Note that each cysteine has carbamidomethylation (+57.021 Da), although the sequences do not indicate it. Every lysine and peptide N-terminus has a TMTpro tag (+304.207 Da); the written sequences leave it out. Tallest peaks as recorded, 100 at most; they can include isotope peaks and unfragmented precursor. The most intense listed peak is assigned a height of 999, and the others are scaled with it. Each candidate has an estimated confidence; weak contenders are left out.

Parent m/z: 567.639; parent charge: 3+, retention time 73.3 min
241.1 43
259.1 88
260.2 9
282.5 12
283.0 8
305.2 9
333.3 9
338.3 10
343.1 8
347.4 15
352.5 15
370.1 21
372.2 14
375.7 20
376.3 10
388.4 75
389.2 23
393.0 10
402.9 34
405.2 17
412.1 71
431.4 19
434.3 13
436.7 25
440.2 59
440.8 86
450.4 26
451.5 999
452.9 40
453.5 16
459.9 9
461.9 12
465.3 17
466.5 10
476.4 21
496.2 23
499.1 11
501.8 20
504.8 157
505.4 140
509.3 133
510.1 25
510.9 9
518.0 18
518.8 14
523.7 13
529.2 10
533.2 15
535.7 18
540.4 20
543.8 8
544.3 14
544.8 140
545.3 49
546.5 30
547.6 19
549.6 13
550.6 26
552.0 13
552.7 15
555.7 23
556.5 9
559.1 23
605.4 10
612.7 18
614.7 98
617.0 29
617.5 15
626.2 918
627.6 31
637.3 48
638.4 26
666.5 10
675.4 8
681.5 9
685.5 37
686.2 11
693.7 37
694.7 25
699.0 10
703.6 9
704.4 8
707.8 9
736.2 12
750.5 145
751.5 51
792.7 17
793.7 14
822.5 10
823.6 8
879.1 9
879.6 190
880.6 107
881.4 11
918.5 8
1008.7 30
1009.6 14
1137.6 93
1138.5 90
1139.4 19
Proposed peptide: CGDLEEELK [probable] or EMEEQGEIK [outside chance]
The evidence is split between these peptides.
Calculated monoisotopic mass: 1699.8948 Da; Intensity explained: 58%; Cleavages seen: 6 of 8; Measured neutral mass: 1699.895 Da; Residues the ladder does not order: C1-D3
Peak assignments (first sequence):
451.5  y1
693.7  y3
412.1  y4^2
476.4  y5^2
637.3  b3
750.5  b4
879.6  b5
1008.7  b6
504.8  b6^2
1137.6  b7
626.2  b8^2
617.0  b8-H2O^2
638.4  b3 iso1
751.5  b4 iso1
880.6  b5 iso1
1009.6  b6 iso1

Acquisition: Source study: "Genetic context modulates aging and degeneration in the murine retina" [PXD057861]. Source species: Mus musculus. Experimental condition: material: retina; mixed conditions: nine mouse strains at 4, 12 and 18 months, both sexes, plus pooled carrier channel. Proteins were digested with trypsin. Note that the data were acquired on Orbitrap Eclipse with CID fragmentation. Fragment m/z values are accurate only to about 0.5.